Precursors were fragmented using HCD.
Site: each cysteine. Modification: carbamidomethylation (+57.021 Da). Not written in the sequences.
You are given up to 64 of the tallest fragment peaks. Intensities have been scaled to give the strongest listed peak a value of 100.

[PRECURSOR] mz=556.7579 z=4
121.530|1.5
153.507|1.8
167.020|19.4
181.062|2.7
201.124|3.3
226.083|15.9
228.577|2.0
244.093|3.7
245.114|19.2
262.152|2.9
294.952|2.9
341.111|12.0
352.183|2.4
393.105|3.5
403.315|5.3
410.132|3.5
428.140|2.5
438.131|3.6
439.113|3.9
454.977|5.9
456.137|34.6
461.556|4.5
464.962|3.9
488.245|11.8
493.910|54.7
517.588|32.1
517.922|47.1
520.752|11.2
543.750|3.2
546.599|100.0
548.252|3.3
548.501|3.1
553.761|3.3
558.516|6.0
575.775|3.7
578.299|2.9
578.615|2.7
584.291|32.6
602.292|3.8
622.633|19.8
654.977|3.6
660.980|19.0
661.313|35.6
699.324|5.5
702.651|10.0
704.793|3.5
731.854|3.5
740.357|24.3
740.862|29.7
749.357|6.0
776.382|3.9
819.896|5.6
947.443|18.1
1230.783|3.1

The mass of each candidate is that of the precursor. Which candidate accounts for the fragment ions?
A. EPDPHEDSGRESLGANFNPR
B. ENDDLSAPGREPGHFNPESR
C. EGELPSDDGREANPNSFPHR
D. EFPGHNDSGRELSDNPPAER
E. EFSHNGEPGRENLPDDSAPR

Which one? B, ENDDLSAPGREPGHFNPESR.

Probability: 0.99
Peaks accounted for: 201.124 (internal LS) | 226.083 (b2-H2O) | 244.093 (b2) | 262.152 (y2) | 341.111 (b3-H2O) | 456.137 (b4-H2O) | 461.556 (y12(3+)) | 488.245 (y4) | 493.910 (y13(3+)) | 517.588 (y14(3+)) | 517.922 (y14(3+) M+1) | 520.752 (y9(2+)) | 546.599 (y15(3+)) | 584.291 (y16(3+)) | 602.292 (y5) | 622.633 (y17(3+)) | 660.980 (y18(3+)) | 661.313 (y18(3+) M+1) | 731.854 (y13-NH3(2+)) | 740.357 (y13(2+)) | 740.862 (y13(2+) M+1) | 749.357 (y6)